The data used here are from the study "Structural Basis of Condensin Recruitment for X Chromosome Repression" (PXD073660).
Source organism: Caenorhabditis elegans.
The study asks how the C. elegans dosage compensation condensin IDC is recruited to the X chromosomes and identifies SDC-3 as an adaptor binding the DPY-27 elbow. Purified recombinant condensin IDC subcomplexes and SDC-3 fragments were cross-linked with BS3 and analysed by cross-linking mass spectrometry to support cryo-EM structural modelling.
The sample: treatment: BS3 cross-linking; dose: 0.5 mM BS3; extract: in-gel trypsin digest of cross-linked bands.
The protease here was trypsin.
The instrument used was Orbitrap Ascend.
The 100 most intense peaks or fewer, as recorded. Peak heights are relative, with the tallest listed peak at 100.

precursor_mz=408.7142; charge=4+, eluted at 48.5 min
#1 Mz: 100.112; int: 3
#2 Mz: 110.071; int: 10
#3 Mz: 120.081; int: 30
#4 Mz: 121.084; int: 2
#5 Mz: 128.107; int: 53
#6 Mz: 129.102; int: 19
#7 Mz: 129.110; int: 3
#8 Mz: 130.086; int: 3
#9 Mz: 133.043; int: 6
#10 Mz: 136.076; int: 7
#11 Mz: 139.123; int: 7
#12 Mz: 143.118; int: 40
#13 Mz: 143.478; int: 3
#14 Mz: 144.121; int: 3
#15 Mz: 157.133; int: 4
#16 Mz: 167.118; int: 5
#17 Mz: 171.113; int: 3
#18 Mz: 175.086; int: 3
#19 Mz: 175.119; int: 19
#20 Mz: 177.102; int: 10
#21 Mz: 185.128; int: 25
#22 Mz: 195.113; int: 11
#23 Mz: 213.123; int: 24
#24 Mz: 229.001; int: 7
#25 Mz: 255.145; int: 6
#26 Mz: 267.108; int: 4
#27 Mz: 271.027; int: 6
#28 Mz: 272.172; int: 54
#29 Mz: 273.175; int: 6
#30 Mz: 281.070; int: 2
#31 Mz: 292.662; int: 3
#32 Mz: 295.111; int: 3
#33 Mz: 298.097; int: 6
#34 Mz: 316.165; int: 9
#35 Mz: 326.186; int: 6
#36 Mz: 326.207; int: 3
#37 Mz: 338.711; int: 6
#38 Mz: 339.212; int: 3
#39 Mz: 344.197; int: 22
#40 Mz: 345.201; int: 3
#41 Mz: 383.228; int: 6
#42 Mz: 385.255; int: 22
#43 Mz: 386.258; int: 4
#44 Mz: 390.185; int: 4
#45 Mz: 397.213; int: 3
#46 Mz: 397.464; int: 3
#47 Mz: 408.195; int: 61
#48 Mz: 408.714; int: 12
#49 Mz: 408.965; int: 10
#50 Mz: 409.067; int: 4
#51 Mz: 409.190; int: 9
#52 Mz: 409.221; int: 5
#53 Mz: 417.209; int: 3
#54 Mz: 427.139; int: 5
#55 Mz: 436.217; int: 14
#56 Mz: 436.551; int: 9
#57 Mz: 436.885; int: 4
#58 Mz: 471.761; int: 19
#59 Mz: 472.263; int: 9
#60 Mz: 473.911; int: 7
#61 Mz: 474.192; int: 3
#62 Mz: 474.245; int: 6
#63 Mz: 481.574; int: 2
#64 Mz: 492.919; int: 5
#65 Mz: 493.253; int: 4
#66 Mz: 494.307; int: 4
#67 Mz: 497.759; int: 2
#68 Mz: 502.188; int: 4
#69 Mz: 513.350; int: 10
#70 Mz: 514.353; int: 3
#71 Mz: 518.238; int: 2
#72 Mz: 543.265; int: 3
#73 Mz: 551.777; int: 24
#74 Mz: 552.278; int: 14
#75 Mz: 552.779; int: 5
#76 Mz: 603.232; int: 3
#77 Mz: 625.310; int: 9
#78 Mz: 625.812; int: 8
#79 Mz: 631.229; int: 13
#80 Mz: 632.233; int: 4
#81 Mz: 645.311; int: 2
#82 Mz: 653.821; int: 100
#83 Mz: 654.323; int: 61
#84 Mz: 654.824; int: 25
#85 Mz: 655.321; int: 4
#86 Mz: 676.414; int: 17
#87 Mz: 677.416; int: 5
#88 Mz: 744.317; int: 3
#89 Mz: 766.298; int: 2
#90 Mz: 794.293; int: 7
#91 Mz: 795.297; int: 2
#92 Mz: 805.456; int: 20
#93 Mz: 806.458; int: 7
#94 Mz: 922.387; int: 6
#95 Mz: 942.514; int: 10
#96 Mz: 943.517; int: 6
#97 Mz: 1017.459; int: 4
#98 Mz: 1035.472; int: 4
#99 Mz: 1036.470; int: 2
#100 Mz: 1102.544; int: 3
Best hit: (ac)-IGIGFC(cam)HEYKLPR, 0.80 or other, 0.20
Neutral mass: 1630.828 Da
Assignments: 175.119 y1, 272.172 y2, 385.255 y3, 513.350 y4, 676.414 y5, 338.711 y5++, 805.456 y6, 942.514 y7, 471.761 y7++, 1102.544 y8, 551.777 y8++, 625.310 y9++, 417.209 y9+++, 653.821 y10++, 436.217 y10+++, 473.911 y11+++, 492.919 y12+++, 213.123 b2, 326.207 b3, 383.228 b4, 255.145 y2-NH3, 543.265 y8-NH3++, 645.311 y10-NH3++, 195.113 b2-H2O, 128.107 a1, 185.128 a2, 408.714 p++++, 143.118 internal-GI-CO, 171.113 internal-GI, 267.108 internal-HE, 298.097 internal-C(cam)H, 427.139 internal-C(cam)HE, 502.188 internal-GFC(cam)H, 110.071 immonium H, 120.081 immonium F, 133.043 immonium C(cam), 136.076 immonium Y, 121.084 immonium F 13C, 129.110 a1 13C, 144.121 internal-GI-CO 13C, 273.175 y2 13C, 339.212 y5++ 13C, 386.258 y3 13C, 408.965 p++++ 13C, 436.551 y10+++ 13C, 436.885 y10+++ 13C2, 472.263 y7++ 13C, 474.245 y11+++ 13C, 493.253 y12+++ 13C, 514.353 y4 13C, 552.278 y8++ 13C, 552.779 y8++ 13C2, 625.812 y9++ 13C, 654.323 y10++ 13C, 654.824 y10++ 13C2, 655.321 y10++ 13C3, 677.416 y5 13C, 806.458 y6 13C, 943.517 y7 13C